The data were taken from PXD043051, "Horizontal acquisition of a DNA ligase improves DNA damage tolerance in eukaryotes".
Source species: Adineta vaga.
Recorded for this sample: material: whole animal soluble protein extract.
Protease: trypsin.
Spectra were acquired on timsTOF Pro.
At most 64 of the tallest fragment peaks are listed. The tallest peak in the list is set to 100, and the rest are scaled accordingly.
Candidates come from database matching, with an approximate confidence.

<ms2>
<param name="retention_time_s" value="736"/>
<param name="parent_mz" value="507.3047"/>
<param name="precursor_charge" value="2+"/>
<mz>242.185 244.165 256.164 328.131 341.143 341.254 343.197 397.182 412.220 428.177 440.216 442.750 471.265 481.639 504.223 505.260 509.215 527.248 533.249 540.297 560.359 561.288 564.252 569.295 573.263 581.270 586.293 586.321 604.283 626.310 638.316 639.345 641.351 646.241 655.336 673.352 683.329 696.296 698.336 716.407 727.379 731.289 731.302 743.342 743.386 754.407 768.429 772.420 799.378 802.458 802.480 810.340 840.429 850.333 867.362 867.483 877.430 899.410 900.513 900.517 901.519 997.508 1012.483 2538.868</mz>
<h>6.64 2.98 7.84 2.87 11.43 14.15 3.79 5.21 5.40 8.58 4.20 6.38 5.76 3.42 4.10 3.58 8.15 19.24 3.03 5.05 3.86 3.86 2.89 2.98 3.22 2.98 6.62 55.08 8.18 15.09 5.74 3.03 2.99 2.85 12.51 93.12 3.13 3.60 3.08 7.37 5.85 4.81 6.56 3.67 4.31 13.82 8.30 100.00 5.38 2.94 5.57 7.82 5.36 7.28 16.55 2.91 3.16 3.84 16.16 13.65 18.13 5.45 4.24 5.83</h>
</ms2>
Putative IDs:
#1 LKVSPENVK: 99%
Formula: C45H80N12O14
Mass error: +3.1 ppm
Order taken from the database: P5-N7
Matched peaks:
* 242.185 = b2
* 341.143 = PEN internal
* 341.254 = b3
* 343.197 = y3-NH3
* 428.177 = SPEN internal
* 440.216 = PENV internal
* 569.295 = y5-NH3
* 586.321 = y5
* 655.336 = y6-H2O
* 673.352 = y6
* 754.407 = y7-H2O
* 768.429 = b7
* 772.420 = y7
* 867.483 = b8
* 900.513 = y8
* 901.519 = y8 13C